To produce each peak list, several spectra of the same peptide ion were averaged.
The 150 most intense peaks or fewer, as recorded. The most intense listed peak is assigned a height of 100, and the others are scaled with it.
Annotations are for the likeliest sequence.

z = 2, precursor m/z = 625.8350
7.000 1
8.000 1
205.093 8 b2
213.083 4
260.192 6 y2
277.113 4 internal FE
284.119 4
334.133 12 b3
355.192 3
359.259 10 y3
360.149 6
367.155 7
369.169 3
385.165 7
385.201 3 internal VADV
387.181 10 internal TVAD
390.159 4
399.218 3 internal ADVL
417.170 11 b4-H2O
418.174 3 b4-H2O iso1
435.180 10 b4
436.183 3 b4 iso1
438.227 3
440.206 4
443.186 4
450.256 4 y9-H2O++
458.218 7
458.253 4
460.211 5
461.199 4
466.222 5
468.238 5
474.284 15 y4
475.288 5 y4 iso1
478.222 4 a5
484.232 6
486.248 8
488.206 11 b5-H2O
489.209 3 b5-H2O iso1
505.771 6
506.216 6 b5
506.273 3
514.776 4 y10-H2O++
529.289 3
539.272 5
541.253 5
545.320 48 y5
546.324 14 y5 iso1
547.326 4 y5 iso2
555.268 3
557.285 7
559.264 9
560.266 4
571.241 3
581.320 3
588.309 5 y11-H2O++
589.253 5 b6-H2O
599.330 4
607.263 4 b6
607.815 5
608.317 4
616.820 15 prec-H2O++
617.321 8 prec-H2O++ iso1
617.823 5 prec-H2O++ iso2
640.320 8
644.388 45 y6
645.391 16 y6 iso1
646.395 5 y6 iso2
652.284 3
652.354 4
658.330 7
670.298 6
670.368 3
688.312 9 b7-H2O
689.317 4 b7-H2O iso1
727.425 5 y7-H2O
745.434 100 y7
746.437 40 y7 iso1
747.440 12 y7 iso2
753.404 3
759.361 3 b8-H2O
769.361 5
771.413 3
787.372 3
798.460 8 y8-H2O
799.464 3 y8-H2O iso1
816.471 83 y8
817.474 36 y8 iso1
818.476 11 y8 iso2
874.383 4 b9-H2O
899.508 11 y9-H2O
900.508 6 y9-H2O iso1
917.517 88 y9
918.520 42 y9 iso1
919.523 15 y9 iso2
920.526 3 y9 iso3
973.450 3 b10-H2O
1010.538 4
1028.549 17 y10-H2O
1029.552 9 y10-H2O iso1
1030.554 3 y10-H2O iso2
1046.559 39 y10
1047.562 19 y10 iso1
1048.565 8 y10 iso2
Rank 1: GFETATVADVLK, secure, 99%
Molecular formula: C56H91N13O19; Theoretical neutral mass: 1249.6554 Da; Matched intensity: 81%; Backbone bonds with an ion: 9 of 11

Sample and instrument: Sample: Zea mays. The fragments were produced by CID.